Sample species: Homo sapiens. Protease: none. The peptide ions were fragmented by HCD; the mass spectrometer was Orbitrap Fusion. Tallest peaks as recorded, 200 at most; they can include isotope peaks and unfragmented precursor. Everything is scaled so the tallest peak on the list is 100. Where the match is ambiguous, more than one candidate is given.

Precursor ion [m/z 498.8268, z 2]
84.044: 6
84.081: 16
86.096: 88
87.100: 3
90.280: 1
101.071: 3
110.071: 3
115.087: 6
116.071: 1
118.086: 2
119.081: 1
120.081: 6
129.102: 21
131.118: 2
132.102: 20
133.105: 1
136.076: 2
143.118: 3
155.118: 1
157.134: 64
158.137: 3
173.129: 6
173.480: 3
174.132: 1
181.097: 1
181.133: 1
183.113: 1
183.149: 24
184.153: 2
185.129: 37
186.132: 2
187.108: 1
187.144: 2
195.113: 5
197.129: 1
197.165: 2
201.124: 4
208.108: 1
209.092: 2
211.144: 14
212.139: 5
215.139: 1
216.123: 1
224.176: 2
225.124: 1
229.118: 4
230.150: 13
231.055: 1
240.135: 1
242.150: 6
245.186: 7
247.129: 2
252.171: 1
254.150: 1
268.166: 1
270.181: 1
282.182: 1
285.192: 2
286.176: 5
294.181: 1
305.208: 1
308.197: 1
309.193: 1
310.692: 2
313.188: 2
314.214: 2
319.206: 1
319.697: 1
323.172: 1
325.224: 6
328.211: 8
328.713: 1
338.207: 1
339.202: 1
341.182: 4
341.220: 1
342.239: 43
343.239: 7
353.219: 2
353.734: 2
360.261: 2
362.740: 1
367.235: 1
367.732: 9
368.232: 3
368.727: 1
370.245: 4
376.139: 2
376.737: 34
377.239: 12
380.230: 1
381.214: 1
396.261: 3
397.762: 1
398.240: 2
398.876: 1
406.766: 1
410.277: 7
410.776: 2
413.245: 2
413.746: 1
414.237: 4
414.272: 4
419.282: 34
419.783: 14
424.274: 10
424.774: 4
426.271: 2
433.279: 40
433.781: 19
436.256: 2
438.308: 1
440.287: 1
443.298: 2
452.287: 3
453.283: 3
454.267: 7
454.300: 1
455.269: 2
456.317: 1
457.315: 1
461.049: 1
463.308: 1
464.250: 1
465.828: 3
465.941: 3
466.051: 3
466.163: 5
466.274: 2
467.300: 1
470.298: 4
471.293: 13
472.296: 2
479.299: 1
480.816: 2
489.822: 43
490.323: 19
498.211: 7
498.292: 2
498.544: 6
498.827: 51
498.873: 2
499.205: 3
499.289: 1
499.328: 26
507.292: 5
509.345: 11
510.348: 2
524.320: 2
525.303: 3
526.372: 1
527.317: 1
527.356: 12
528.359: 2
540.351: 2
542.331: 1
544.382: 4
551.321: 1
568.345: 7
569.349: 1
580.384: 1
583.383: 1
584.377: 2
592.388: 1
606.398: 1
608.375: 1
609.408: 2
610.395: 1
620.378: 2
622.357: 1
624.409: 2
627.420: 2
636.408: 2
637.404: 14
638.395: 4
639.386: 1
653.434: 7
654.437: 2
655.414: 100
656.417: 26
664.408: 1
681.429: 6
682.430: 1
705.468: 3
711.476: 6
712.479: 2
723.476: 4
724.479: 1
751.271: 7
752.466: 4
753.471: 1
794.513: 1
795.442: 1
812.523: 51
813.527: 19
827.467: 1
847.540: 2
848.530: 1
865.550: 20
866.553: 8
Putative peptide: ALTKLQPLL - 99%
Chemical formula: C47H85N11O12
Mass error: +1.1 ppm
Explained intensity: 72%
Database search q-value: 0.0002
Protein's organism: Homo sapiens
Precursor neutral mass: 995.639 Da
Fragment assignments: 132.102 (y1), 245.186 (y2), 342.239 (y3), 470.298 (y4), 583.383 (y5), 711.476 (y6), 812.523 (y7), 406.766 (y7 2+), 463.308 (y8 2+), 185.129 (b2), 286.176 (b3), 414.272 (b4), 527.356 (b5), 655.414 (b6), 328.211 (b6 2+), 752.466 (b7), 376.737 (b7 2+), 865.550 (b8), 433.279 (b8 2+), 452.287 (y4-H2O), 794.513 (y7-H2O), 397.762 (y7-H2O 2+), 454.300 (y8-H2O 2+), 268.166 (b3-H2O), 396.261 (b4-H2O), 509.345 (b5-H2O), 637.404 (b6-H2O), 319.206 (b6-H2O 2+), 319.697 (b6-NH3 2+), 367.732 (b7-H2O 2+), 847.540 (b8-H2O), 848.530 (b8-NH3), 424.274 (b8-H2O 2+), 157.134 (a2), 627.420 (a6), 489.822 (precursor-H2O 2+), 498.827 (precursor 2+), 183.149 (internal PL-CO), 187.144 (internal LT-CO), 197.129 (internal LT-H2O), 211.144 (internal PL), 212.139 (internal TK-H2O), 215.139 (internal LT), 230.150 (internal TK), 242.150 (internal LQ), 339.202 (internal LQP), 370.245 (internal KLQ), 456.317 (internal LTKL), 467.300 (internal KLQP), 471.293 (internal TKLQ), 84.044 (Imm-Q-NH3), 84.081 (Imm-K-NH3), 86.096 (Imm-L/I), 101.071 (Imm-Q), 87.100 (Imm-L/I iso1), 133.105 (y1 iso1), 158.137 (a2 iso1), 184.153 (internal PL-CO iso1), 186.132 (b2 iso1), 328.713 (b6 2+ iso1), 343.239 (y3 iso1), 368.232 (b7-H2O 2+ iso1), 377.239 (b7 2+ iso1), 424.774 (b8-H2O 2+ iso1), 433.781 (b8 2+ iso1), 472.296 (internal TKLQ iso1), 490.323 (precursor-H2O 2+ iso1), 510.348 (b5-H2O iso1), 528.359 (b5 iso1), 656.417 (b6 iso1), 712.479 (y6 iso1), 753.471 (b7 iso1), 813.527 (y7 iso1), 866.553 (b8 iso1)